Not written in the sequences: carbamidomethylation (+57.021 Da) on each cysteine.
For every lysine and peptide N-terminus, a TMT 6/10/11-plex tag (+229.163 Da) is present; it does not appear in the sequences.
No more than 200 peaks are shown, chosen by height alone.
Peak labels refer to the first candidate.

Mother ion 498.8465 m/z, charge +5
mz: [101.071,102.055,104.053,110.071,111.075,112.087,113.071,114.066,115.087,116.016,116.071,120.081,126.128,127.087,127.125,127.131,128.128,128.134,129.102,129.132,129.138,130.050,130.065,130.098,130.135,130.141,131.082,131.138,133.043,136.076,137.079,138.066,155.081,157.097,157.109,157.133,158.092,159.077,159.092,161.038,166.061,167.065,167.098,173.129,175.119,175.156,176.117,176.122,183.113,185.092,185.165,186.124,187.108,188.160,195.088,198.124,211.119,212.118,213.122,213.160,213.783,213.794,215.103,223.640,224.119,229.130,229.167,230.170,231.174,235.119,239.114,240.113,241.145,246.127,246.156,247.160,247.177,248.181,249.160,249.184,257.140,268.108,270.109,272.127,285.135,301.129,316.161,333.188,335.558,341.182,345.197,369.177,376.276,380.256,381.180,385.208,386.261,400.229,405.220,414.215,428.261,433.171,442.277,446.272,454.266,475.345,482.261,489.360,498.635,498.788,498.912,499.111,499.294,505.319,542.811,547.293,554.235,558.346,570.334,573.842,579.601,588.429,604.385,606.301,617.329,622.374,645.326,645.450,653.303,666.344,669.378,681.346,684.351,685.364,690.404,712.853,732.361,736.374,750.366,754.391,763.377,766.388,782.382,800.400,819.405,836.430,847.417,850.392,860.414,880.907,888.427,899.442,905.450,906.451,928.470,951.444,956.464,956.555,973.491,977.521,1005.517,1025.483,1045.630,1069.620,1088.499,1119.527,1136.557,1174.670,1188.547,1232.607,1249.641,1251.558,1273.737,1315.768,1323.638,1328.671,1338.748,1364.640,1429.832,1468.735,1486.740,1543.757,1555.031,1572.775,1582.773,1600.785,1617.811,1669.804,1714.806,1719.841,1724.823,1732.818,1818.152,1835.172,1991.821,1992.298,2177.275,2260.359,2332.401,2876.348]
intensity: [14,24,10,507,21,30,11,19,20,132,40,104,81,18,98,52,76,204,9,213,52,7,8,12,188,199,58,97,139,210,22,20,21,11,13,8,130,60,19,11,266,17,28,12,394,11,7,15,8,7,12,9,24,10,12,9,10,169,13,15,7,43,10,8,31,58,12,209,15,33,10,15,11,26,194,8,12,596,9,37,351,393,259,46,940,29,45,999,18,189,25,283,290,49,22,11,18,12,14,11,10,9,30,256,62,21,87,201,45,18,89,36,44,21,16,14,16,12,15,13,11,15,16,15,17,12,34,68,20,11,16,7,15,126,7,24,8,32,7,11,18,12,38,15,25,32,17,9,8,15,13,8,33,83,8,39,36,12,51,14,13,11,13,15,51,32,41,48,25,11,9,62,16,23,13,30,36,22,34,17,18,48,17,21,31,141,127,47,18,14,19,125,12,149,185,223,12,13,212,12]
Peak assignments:
ion	m/z
y_1 +R	175.119
y_2 +A	246.156
y_3 +S	333.188
y_3²⁺	167.098
y_4 +I	446.272
y_4²⁺	223.640
y_5 +C	606.301
b_13	1669.804
y_1-H2O	157.109
y_1-NH3	158.092
y_2-NH3	229.130
y_3-NH3	316.161
y_4-H2O	428.261
b_15-H2O²⁺	905.450
PGD internal	270.109
GDV internal	272.127
PGDV internal	369.177
GDVI internal	385.208
IYH internal	414.215
PGDVI internal	482.261
PGDVIY internal	645.326
Imm-H	110.071
Imm-R-NH3	112.087
Imm-F	120.081
Imm-C(cam)	133.043
Imm-Y	136.076
cleaved tag	230.170
reporter ion	126.128
reporter ion	127.125
reporter ion	127.131
reporter ion	128.128
reporter ion	128.134
reporter ion	129.132
reporter ion	129.138
reporter ion	130.135
reporter ion	130.141
reporter ion	131.138
Imm-H isotope	111.075
Imm-Y isotope	137.079
y_1 isotope	176.122
cleaved tag isotope	231.174
y_2 isotope	247.160
ID: FHPGDVIYHTTDGTGGCISAR, fairly high, 90%
Modifications: only the fixed ones | Chemical formula: C105[13C]4H165N30[15N]O34S | Precursor error: +0.0 ppm | Matched intensity: 41% | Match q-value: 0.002 | Observed mass: 2489.196 Da | Residues whose order the peaks leave open: F1-G13, T14-G16

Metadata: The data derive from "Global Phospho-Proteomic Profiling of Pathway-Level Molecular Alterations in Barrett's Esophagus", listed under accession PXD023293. Species: Homo sapiens. The sample: material: esophageal biopsy; multiplexed: Barrett's esophagus, paired adjacent normal and non-Barrett's control biopsies. Proteolytic enzyme: trypsin. The mass spectrometer used for acquisition was Q Exactive HF-X. Where isotope peaks gave a fragment's charge, it was converted to its singly charged m/z.